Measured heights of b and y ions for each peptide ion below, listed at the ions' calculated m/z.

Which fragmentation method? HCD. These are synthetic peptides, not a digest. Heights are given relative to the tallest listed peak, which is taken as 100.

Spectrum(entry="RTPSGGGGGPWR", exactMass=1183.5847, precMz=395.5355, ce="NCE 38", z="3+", m_z=np.array([175.119,178.108,221.624,229.629,250.135,258.156,278.646,286.651,307.156,335.667,355.209,361.198,442.241,458.251,464.225,499.262,515.273,556.284,572.294,613.305,629.315,670.327,686.337,727.348,743.358,830.390]), i=np.array([71,2,1,100,4,53,18,3,5,1,1,83,24,74,1,49,46,28,48,12,32,4,15,4,16,5]), ion=["y1","b3++","b4++","y3++","b5++","b2","b6++","y5++","b7++","b8++","b3","y2","b4","y3","y10++","b5","y4","b6","y5","b7","y6","b8","y7","b9","y8","y9"])

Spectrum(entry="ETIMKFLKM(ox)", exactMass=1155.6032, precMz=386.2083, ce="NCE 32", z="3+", m_z=np.array([166.053,231.098,277.654,294.148,341.701,344.182,407.222,407.232,463.764,554.301,682.396,813.436]), i=np.array([48,2,2,89,41,2,89,89,11,100,60,29]), ion=["y1","b2","y4++","y2","y5++","b3","y6++","y3","y7++","y4","y5","y6"])

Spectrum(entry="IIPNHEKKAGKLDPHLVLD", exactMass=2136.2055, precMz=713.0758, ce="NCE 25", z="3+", m_z=np.array([134.045,227.175,247.129,346.197,459.281,575.330,608.862,693.393,722.917,839.973,850.478,896.515,907.500,946.049,956.026,1106.620]), i=np.array([4,31,14,3,2,1,2,47,53,6,4,7,3,8,100,2]), ion=["y1","b2","y2","y3","y4","b5","b11++","y6","b13++","b15++","y15++","b16++","y16++","b17++","y17++","y10"])

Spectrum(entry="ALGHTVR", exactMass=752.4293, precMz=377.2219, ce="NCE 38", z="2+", m_z=np.array([175.119,185.128,256.651,274.187,285.161,375.235,512.294,569.315,682.399]), i=np.array([73,8,48,12,13,80,11,100,8]), ion=["y1","b2","y4++","y2","y5++","y3","y4","y5","y6"])

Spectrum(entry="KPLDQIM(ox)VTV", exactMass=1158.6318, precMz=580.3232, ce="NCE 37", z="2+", m_z=np.array([118.086,219.134,226.155,291.666,318.202,339.239,348.208,421.726,521.784,582.325,695.409,842.444,941.512,1042.560]), i=np.array([22,90,9,6,3,14,9,13,5,62,100,60,18,3]), ion=["y1","y2","b2","b5++","y3","b3","b6++","b7++","b9++","b5","b6","b7","b8","b9"])

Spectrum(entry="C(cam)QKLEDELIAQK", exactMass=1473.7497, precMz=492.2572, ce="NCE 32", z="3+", m_z=np.array([147.113,209.099,275.171,289.096,346.208,387.676,452.197,459.293,508.740,530.276,572.377,701.419,774.345,816.446,903.388,945.489,1016.472]), i=np.array([45,3,24,22,100,16,14,87,5,17,28,12,13,15,26,4,18]), ion=["y1","b3++","y2","b2","y3","b6++","b7++","y4","b8++","b4","y5","y6","b6","y7","b7","y8","b8"])

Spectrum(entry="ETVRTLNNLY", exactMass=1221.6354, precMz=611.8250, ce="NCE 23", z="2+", m_z=np.array([182.081,231.098,295.165,330.166,407.725,409.208,464.746,486.267,521.288,523.251,587.315,636.335,700.399,737.383,814.442,893.484,928.485,992.552,1041.569,1093.600]), i=np.array([33,5,16,1,3,4,100,7,75,5,3,1,14,1,18,6,99,4,34,1]), ion=["y1","b2","y2","b3","b7++","y3","b8++","b4","b9++","y4","b5","y5","b6","y6","b7","y7","b8","y8","b9","y9"])

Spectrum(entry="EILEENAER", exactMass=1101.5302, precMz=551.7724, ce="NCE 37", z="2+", m_z=np.array([175.119,243.134,304.162,375.199,489.242,618.284,747.327,860.411,973.495]), i=np.array([32,46,9,10,39,69,93,100,3]), ion=["y1","b2","y2","y3","y4","y5","y6","y7","y8"])

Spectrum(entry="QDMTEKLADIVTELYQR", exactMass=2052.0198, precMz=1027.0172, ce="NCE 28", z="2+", m_z=np.array([175.119,244.093,303.178,375.133,466.241,476.181,579.325,605.224,708.367,724.909,733.319,794.400,809.415,839.954,846.403,905.474,908.484,917.440,962.988,1021.568,1032.467,1136.595,1145.551,1207.632,1244.619,1320.716,1448.811,1577.853]), i=np.array([17,11,3,13,20,14,20,16,14,14,12,3,42,15,35,60,46,19,11,67,27,45,5,100,5,67,20,4]), ion=["y1","b2","y2","b3","y3","b4","y4","b5","y5","y12++","b6","b14++","y6","y14++","b7","y15++","y7","b8","y16++","y8","b9","y9","b10","y10","b11","y11","y12","y13"])

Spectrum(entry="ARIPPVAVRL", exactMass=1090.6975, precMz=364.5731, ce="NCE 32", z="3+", m_z=np.array([132.102,219.645,228.146,268.171,288.203,327.719,341.230,387.271,438.282,458.309,557.377,634.404,654.430]), i=np.array([4,8,21,3,3,1,100,9,5,49,19,3,8]), ion=["y1","b4++","b2","b5++","y2","y6++","b3","y3","b4","y4","y5","b6","y6"])

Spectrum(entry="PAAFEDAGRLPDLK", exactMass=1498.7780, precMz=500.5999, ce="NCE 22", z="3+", m_z=np.array([147.113,169.097,240.134,260.197,387.203,435.264,458.220,472.277,492.777,514.762,516.245,557.299,620.801,630.833,631.272,666.351,677.344,701.870,869.520,915.432,984.547,1028.516]), i=np.array([4,12,6,56,2,13,1,1,2,5,2,3,100,8,5,43,4,28,1,1,1,1]), ion=["y1","b2","b3","y2","b4","y8++","b9++","y4","y9++","b10++","b5","y10++","b12++","y11++","b6","y12++","b13++","y13++","y8","b9","y9","b10"])

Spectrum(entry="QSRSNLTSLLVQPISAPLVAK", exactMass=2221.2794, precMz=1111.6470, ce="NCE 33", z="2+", m_z=np.array([147.113,218.150,317.218,527.355,550.807,598.392,600.341,664.370,685.424,874.438,895.561,987.522,1023.620,1100.606,1199.674,1327.733,1537.870,1695.939]), i=np.array([10,26,24,100,28,9,12,12,30,8,50,21,9,40,48,89,9,24]), ion=["y1","y2","y3","y5","b10++","y6","b11++","b12++","y7","b8","y9","b9","y10","b10","b11","b12","b14","b16"])

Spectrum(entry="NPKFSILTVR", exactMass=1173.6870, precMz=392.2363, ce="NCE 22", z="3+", m_z=np.array([175.119,188.121,212.103,244.663,274.187,287.653,301.205,340.198,344.195,375.235,400.737,451.261,482.303,487.266,488.319,500.795,530.829,574.298,601.403,687.382,800.466,835.504]), i=np.array([7,4,1,15,12,2,1,2,2,100,1,1,2,3,75,1,9,29,2,35,2,2]), ion=["y1","y3++","b2","y4++","y2","b5++","y5++","b3","b6++","y3","b7++","b8++","y8++","b4","y4","b9++","y9++","b5","y5","b6","b7","y7"])